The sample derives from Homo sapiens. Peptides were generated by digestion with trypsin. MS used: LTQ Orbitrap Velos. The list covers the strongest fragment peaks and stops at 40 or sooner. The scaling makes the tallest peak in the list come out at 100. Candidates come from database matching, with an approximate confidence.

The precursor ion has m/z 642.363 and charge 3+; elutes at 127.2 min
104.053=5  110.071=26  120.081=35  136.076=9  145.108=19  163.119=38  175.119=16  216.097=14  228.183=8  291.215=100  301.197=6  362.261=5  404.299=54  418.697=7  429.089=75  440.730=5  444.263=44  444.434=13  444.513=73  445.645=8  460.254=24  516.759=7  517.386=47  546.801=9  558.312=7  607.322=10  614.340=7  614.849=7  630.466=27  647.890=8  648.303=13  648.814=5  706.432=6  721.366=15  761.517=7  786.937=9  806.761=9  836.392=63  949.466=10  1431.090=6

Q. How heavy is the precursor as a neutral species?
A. It is 1924.067 Da, since (m/z − 1.00728) × 3 gives that value.

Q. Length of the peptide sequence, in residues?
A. The peptide has 14 residues.

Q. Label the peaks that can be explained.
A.
mz,ion
291.215,y1
404.299,y2
517.386,y3
630.466,y4
761.517,y5
460.254,b3
607.322,b4
721.366,b5
836.392,b6
949.466,b7
216.097,int. TN
104.053,imm(M)
120.081,imm(F)

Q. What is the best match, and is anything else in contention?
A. (+144.10)-LSDFNDITNMLLLK(+144.10) (prob. 99%)

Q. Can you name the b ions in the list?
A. b3, b4, b5, b6 and b7.

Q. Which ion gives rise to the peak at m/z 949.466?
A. The signal at m/z 949.466 corresponds to b7, namely the first 7 residues (LSDFNDI), charge 1+.

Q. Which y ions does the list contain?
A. y1, y2, y3, y4 and y5.